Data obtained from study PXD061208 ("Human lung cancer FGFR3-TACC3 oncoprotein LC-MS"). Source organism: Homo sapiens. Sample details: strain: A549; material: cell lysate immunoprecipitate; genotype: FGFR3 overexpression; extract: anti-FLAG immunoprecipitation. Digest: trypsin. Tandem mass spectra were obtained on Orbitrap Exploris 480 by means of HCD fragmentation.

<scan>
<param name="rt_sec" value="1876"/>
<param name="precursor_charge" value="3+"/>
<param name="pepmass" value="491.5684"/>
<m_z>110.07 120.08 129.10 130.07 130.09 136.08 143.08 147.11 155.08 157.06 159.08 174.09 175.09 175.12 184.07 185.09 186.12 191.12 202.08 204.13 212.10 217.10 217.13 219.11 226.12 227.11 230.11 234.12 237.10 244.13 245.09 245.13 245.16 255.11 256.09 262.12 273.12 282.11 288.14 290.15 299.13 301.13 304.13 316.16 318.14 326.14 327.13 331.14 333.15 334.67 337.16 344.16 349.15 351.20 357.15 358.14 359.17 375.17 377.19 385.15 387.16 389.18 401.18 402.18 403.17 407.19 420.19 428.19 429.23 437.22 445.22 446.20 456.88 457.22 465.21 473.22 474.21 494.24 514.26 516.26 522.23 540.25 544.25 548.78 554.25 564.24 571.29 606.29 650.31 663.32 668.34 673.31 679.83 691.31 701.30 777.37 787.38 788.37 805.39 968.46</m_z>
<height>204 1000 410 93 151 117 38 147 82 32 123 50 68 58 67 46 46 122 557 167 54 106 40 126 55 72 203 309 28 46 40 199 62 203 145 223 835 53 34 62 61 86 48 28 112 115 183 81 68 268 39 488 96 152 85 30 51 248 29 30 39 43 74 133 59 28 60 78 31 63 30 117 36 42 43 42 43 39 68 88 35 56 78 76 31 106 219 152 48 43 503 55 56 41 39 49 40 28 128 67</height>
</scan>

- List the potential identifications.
  #1 NFDKYHPGYFGK, 99%

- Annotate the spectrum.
  110.07 (Imm-H) | 120.08 (Imm-F) | 129.10 (y1-H2O) | 130.09 (y1-NH3) | 136.08 (Imm-Y) | 147.11 (y1) | 186.12 (y2-H2O) | 204.13 (y2) | 234.12 (a2) | 245.09 (b2-NH3) | 262.12 (b2) | 318.14 (internal PGY) | 326.14 (b5-NH3 2+) | 334.67 (y6 2+) | 349.15 (a3) | 351.20 (y3) | 407.19 (internal DKY) | 429.23 (internal KYH) | 465.21 (internal PGYF) | 514.26 (y4) | 522.23 (internal PGYFG) | 544.25 (internal DKYH) | 548.78 (y9 2+) | 554.25 (y5-NH3) | 571.29 (y5) | 606.29 (y10 2+) | 668.34 (y6) | 679.83 (y11 2+) | 788.37 (y7-NH3) | 968.46 (y8)

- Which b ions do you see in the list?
  b2.

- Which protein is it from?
  Large ribosomal subunit protein uL15 (RPL27A, P46776), residues 44 to 55.

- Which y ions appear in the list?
  y1, y2, y3, y4, y5, y6, y8, y9, y10 and y11.